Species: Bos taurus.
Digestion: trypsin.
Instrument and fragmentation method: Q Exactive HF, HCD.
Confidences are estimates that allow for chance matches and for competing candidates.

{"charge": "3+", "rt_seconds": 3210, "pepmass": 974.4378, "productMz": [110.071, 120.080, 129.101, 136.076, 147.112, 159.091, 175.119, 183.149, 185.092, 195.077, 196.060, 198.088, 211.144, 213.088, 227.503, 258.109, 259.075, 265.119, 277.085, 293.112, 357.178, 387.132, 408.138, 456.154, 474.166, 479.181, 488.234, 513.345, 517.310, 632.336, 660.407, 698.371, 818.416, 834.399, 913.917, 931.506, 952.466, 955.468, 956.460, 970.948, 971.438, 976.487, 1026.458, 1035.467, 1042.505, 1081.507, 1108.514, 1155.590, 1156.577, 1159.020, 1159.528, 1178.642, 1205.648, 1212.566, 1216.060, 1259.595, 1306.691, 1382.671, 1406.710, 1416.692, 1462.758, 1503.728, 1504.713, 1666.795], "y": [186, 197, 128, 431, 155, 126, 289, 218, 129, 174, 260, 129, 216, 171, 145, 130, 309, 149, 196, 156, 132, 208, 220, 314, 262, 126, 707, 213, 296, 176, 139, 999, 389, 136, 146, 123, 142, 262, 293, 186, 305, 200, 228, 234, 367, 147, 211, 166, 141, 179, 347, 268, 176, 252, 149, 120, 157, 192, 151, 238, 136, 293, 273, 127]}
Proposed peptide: EM(+15.99)QSLTFQNC(+57.02)YSGGFLSHWDQLTR (firm)
Modifications: oxidation on M2 and carbamidomethylation on C10
Molecular formula: C127H185N35O41S2
Monoisotopic mass: 2920.2909 Da
Mass error: +0.2 ppm
Explained intensity: 41%
Bond coverage: 14 of 23
Order not shown by the fragments: E1-M2, Q3-L5, T6-Q8, G13-F15, Q21-T23
Labelled peaks: 110.071 immonium H, 120.080 immonium F, 136.076 immonium Y, 159.091 immonium W, 175.119 y_1, 213.088 b_2-CH4SO, 259.075 b_2-H2O, 277.085 b_2, 357.178 DQL internal, 387.132 b_3-H2O, 474.166 b_4-H2O, 517.310 y_4, 632.336 y_5, 818.416 y_6, 913.917 y_15(2+), 955.468 y_7, 970.948 y_16(2+), 1026.458 y_17-NH3(2+), 1042.505 y_8, 1155.590 y_9, 1159.020 y_19(2+), 1159.528 y_19(2+) isotope, 1416.692 y_12, 1503.728 y_13, 1666.795 y_14